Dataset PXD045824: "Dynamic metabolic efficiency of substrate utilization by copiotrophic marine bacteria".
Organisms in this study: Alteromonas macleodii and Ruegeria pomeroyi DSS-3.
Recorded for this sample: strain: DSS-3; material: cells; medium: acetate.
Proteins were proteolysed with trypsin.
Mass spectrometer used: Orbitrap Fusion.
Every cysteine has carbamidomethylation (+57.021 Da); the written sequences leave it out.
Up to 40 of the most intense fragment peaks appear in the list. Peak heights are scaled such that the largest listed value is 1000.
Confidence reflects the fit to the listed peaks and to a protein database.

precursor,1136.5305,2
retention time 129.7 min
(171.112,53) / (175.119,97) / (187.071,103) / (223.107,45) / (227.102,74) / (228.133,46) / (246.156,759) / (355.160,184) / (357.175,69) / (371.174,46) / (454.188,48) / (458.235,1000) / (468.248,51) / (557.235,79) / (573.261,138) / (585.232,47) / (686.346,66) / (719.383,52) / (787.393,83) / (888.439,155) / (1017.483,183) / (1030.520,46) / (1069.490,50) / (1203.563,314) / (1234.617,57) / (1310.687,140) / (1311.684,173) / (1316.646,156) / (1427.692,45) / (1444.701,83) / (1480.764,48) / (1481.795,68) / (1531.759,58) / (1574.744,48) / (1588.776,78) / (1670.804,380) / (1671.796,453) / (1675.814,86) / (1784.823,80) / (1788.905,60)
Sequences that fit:
1. GLGEMNPEQLWETTLDPDAR [99%]
Calculated mass: 2271.0478 Da
Intensity explained: 78%
Bonds covered: 15 of 19
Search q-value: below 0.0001
Protein match: DNA gyrase subunit B (gyrB, Q5LWU8)
Position in protein: 742-761
Measured neutral mass: 2271.046 Da
Order not shown by the fragments: G1-L2, M5-N6, P7-E8, P17-D18
Fragment annotation: 171.112 [b(2)], 175.119 [y(1)], 187.071 [internal-GE], 227.102 [internal-PE], 228.133 [b(3)], 246.156 [y(2)], 355.160 [internal-PEQ], 357.175 [b(4)], 458.235 [y(4)], 468.248 [internal-PEQL], 573.261 [y(5)], 585.232 [b(6)-NH3], 686.346 [y(6)], 787.393 [y(7)], 888.439 [y(8)], 1017.483 [y(9)], 1069.490 [b(10)], 1203.563 [y(10)], 1316.646 [y(11)], 1444.701 [y(12)], 1670.804 [y(14)], 1671.796 [y(14) 13C]